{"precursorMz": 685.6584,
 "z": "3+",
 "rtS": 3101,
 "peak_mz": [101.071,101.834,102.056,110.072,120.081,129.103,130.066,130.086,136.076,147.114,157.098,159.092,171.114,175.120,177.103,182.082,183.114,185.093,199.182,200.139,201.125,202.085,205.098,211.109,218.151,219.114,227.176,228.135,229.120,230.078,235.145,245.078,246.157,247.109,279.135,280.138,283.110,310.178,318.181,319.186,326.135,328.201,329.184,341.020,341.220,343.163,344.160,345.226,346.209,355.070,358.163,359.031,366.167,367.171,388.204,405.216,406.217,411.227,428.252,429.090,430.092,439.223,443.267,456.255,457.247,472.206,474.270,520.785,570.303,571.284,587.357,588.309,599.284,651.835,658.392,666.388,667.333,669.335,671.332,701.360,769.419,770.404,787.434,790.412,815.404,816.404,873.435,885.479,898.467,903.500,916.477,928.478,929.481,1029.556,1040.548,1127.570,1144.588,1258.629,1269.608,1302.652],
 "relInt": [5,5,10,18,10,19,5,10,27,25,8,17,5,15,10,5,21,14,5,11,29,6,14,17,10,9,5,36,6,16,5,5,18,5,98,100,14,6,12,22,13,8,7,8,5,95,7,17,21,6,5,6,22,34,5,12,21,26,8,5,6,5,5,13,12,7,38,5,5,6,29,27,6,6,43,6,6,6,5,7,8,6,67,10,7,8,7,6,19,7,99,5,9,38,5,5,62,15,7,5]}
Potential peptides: {"M[Oxidation]YDEVVFDHLHEITYK": "highly likely, 90%"}
Modifications: oxidation on M1; Chemical formula: C94H135N21O29S; Calculated mass: 2053.9455 Da; Bond coverage: 8 of 15; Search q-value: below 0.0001; Organism: Saccharomyces cerevisiae; Observed mass: 2053.953 Da
Matched peaks:
E immonium	102.056
H immonium	110.072
F immonium	120.081
y1-H2O	129.103
y1-NH3	130.086
Y immonium	136.076
y1	147.114
b2-CH4SO	247.109
a2	283.110
y2	310.178
y3	411.227
y8 2+	520.785
y10 2+	651.835
y11 2+	701.360
y6	790.412
y7-H2O	885.479
y7	903.500
y8	1040.548
y10	1302.652
Looks chimeric with: LNDLEEALQQAK (2+), giving y2 218.151, b2 228.135, b3 343.163, y3 346.209, y4 474.270, y5 587.357, y6 658.392, y7 787.434, y8 916.477, y9 1029.556, y10 1144.588, y11 1258.629

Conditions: The sample is from Saccharomyces cerevisiae. Conditions of this sample: material: mitochondria; genotype: wild type; method: Orbitrap Exploris 480, DDA positive mode. The proteins had been digested by trypsin. The method of fragmentation was HCD.